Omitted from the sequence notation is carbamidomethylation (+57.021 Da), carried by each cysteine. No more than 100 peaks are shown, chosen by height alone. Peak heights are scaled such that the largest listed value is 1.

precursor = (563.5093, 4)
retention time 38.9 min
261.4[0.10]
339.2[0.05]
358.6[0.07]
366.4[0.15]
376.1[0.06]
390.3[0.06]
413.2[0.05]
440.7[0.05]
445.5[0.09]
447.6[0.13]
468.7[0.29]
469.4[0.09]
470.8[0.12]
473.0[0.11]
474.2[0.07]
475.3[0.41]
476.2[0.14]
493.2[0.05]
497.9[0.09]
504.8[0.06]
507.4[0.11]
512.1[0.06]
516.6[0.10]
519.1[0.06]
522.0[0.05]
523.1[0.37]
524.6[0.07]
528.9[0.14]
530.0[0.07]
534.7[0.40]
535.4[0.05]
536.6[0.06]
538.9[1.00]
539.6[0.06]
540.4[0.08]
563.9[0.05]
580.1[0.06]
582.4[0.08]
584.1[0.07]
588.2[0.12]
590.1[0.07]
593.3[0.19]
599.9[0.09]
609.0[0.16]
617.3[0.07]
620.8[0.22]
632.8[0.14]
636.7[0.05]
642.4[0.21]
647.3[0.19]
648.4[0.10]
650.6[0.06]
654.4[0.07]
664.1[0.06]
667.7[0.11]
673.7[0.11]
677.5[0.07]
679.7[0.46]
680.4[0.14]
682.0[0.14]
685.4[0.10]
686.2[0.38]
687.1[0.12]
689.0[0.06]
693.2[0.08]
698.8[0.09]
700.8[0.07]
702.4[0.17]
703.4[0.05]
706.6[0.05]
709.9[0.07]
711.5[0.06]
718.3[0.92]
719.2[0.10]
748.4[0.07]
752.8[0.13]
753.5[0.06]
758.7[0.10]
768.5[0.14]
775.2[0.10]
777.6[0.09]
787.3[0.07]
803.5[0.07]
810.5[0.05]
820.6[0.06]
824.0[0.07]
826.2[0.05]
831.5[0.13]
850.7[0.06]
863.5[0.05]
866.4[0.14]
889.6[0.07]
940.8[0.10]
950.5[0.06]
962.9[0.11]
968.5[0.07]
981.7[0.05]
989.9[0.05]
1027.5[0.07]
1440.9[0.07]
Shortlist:
1. VPMM(+15.99)LQDQEHHWYLHDR [55%]
2. VPM(+15.99)MLQDQEHHWYLHDR [40%]
Protein: Kallistatin (SERPINA4, P29622)
Organism: Homo sapiens
Neutral mass: 2250.008 Da
Explained peaks (first sequence):
ion	m/z
y4	540.4
y6^2 +WY	445.5
y8^2 +HH	582.4
y9^2 +E	647.3
y11^2 +DQ	768.5
y13^3 +LQ	593.3
y14^2 +M(+15.99)	962.9
y16^3 +PM	718.3
b4	475.3
b5 +L	588.2
b7 +QD	831.5
b11^2	682.0
b12^2 +W	775.2
b15^2 +YLH	981.7
b16^3 +D	693.2
y5-18	685.4
b4 M+1	476.2

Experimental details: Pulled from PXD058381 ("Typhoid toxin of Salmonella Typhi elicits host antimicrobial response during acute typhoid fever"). The sample under study is from Homo sapiens. Sample details: material: blood plasma, immunodepleted of 14 abundant proteins. Cleaved with trypsin. The instrument was LTQ Orbitrap Elite, and the fragmentation method was CID. Fragments were measured at unit resolution, so match them within 0.5 m/z.